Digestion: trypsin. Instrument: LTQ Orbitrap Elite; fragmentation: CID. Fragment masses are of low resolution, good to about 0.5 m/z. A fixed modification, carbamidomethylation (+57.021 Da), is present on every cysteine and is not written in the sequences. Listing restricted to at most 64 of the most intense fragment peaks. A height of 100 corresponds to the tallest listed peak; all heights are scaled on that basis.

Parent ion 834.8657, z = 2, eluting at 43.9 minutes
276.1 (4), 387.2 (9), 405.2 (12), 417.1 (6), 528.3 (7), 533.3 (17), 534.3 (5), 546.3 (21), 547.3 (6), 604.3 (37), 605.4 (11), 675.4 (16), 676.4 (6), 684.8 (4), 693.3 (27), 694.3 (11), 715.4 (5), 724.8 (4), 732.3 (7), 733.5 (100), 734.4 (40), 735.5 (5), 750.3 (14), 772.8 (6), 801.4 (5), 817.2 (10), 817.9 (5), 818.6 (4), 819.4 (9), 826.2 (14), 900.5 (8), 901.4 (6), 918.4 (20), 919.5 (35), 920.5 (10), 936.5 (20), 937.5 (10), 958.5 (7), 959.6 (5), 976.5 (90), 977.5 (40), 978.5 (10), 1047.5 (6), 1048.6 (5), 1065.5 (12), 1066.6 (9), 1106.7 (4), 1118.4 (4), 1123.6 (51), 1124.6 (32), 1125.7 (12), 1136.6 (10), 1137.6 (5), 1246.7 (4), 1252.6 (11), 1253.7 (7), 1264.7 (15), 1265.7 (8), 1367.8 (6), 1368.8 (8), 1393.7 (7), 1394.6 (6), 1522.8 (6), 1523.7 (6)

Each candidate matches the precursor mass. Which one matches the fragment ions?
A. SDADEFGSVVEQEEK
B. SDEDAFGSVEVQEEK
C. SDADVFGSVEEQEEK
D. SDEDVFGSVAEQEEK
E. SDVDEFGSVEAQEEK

Answer: E (SDVDEFGSVEAQEEK). Matched b and y ions by option: 8 for A, 8 for B, 9 for C, 16 for D and 21 for E.

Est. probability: 99%
Ion assignments: y(6) = 733.5 | y(9) = 976.5 | y(10) = 1123.6 | y(6) 13C = 734.4 | y(9) 13C = 977.5 | y(5) = 604.3 | y(8) = 919.5 | y(10) 13C = 1124.6 | b(6) = 693.3 | b(5) = 546.3 | b(9)-18 = 918.4 | b(9) = 936.5 | y(4) = 533.3 | b(6)-18 = 675.4 | b(12) = 1264.7 | p-18^2+ = 826.2 | b(7) = 750.3 | b(10) = 1065.5 | y(3) = 405.2 | b(6) 13C = 694.3 | y(11) = 1252.6 | y(5) 13C = 605.4 | b(9) 13C = 937.5 | b(11) = 1136.6 | y(8) 13C = 920.5 | y(3)-18 = 387.2 | b(10) 13C = 1066.6 | b(8)-18 = 819.4 | b(12) 13C = 1265.7 | b(5)-18 = 528.3 | b(13) = 1393.7 | y(9)-18 = 958.5 | b(7)-18 = 732.3 | y(11) 13C = 1253.7 | b(5) 13C = 547.3 | y(12) = 1367.8 | b(6)-18 13C = 676.4 | b(4) = 417.1 | b(10)-18 = 1047.5 | b(14) = 1522.8 | b(14) 13C = 1523.7 | b(13) 13C = 1394.6 | b(11) 13C = 1137.6 | b(10)-18 13C = 1048.6 | y(4) 13C = 534.3 | y(6)-18 = 715.4 | b(11)-18 = 1118.4 | b(12)-18 = 1246.7 | y(2) = 276.1 | y(10)-17 = 1106.7